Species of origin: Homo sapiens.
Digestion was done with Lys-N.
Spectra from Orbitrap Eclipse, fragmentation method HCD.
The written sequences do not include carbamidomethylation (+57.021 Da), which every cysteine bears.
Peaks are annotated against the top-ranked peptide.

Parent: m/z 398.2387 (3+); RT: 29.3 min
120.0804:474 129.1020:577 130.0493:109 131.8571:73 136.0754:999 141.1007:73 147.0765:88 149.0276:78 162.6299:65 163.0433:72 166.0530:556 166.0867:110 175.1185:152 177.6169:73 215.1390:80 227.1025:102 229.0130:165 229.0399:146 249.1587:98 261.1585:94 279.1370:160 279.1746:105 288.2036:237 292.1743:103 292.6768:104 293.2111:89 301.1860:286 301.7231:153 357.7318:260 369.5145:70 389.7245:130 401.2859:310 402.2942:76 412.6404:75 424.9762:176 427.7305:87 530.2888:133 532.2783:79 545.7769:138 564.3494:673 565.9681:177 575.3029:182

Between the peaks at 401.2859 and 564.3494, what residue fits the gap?
Here the gap is 163.0635, a match for tyrosine (Y) with its residue mass of 163.0633.

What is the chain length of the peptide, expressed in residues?
10 residues long.

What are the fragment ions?
175.1185 (y1), 288.2036 (y2), 401.2859 (y3), 564.3494 (y4), 129.1020 (b2^2), 530.2888 (b5), 136.0754 (Imm-Y)

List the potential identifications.
KKGDTVYILR
How sure: 99%

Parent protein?
Sorbin and SH3 domain-containing protein 2 (SORBS2, O94875), residues 885 to 894.